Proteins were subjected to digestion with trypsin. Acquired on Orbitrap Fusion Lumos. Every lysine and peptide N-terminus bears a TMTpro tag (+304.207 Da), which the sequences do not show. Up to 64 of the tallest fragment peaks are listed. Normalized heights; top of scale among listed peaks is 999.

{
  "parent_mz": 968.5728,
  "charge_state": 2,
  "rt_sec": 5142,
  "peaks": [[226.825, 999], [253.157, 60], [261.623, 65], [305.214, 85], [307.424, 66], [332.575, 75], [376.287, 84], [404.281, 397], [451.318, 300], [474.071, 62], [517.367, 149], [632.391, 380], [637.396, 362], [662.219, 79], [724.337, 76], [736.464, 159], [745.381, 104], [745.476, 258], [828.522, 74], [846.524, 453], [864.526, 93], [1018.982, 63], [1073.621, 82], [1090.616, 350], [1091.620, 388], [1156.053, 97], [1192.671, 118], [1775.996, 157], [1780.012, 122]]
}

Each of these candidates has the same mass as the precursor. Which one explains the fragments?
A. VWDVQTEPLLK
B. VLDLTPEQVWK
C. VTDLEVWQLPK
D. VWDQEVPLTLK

VLDLTPEQVWK, candidate B. Series b and y, matched ions: 2 for A, 10 for B, 2 for C and 2 for D.

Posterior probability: 99%
Explained peaks: 451.318 is y1, 637.396 is y2, 736.464 is y3, 864.526 is y4, 1090.616 is y6, 404.281 is b1, 517.367 is b2, 632.391 is b3, 745.476 is b4, 846.524 is b5, 376.287 is a1, 305.214 is intact tag, 1091.620 is y6 isotope